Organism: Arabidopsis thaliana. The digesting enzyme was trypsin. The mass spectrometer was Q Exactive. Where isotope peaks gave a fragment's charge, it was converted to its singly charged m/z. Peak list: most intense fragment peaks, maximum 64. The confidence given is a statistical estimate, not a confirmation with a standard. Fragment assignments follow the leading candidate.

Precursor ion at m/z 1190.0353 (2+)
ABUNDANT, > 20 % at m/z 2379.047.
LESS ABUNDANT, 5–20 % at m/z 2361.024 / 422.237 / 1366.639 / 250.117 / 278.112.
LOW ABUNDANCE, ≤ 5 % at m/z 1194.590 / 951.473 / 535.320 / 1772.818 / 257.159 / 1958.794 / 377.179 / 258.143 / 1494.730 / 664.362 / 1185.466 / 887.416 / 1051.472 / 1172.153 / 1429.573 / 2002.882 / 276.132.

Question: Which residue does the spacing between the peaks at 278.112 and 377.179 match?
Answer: The spacing of 99.067 matches valine (V), whose residue mass is 99.068.

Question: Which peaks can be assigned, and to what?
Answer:
m/z 250.12: a2
m/z 257.16: y2-H2O
m/z 258.14: y2-NH3
m/z 278.11: b2
m/z 377.18: b3
m/z 422.24: y3
m/z 535.32: y4
m/z 664.36: y5
m/z 951.47: y8
m/z 1051.47: y19²⁺
m/z 1185.47: b10
m/z 1194.59: y11
m/z 1366.64: y13
m/z 1494.73: y14
m/z 1772.82: y16
m/z 2002.88: y18
m/z 2379.05: prec

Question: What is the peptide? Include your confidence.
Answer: NYVDDYDKGDSGVSAEEIFQK, probability 0.99